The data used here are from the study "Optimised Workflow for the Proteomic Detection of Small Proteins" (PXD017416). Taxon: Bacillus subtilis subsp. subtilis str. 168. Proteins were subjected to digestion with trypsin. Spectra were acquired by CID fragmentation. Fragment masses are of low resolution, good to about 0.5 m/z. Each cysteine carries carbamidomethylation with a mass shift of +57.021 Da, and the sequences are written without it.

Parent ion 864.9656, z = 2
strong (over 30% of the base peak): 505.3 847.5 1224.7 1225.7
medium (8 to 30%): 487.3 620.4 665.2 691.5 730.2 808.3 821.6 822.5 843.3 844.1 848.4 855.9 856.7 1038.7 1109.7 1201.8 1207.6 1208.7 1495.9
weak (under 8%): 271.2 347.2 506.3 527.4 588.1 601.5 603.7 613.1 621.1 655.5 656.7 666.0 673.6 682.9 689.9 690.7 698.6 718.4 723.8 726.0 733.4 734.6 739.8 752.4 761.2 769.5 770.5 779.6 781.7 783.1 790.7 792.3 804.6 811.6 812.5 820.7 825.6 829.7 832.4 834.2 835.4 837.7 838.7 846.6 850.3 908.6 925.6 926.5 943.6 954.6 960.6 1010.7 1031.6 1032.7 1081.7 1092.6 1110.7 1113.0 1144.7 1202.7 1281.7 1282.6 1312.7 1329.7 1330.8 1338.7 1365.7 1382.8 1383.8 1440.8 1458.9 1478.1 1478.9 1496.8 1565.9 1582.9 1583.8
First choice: NGVEQGLARIADGTLSK [0.99]
Chemical formula: C72H125N23O26
Monoisotopic mass: 1727.9166 Da
Error: +0.0 ppm
Matched intensity: 62%
Cleavages seen: 15 of 16
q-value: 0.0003
Source protein: Isochorismate synthase DhbC (dhbC, P45744)
Organism: Bacillus subtilis
Order not shown by the fragments: G2-V3
Interpreted peaks: 271.2 (b3); 347.2 (y3); 487.3 (y5-H2O); 505.3 (y5); 506.3 (y5 M+1); 620.4 (y6); 691.5 (y7); 730.2 (y14^2); 752.4 (b8-NH3); 769.5 (b8); 770.5 (b8 M+1); 804.6 (y8); 808.3 (y16^2); 855.9 (prec-H2O^2); 908.6 (b9-NH3); 925.6 (b9); 926.5 (b9 M+1); 943.6 (y9-NH3); 960.6 (y9); 1031.6 (y10); 1032.7 (y10 M+1); 1038.7 (b10); 1081.7 (a11); 1092.6 (b11-NH3); 1109.7 (b11); 1110.7 (b11 M+1); 1144.7 (y11); 1201.8 (y12); 1202.7 (y12 M+1); 1207.6 (b12-NH3); 1208.7 (b12-NH3 M+1); 1224.7 (b12); 1225.7 (b12 M+1); 1281.7 (b13); 1282.6 (b13 M+1); 1329.7 (y13); 1330.8 (y13 M+1); 1365.7 (b14-NH3); 1382.8 (b14); 1383.8 (b14 M+1); 1440.8 (y14-H2O); 1458.9 (y14); 1478.9 (b15-NH3); 1495.9 (b15); 1496.8 (b15 M+1); 1565.9 (b16-NH3); 1582.9 (b16); 1583.8 (b16 M+1)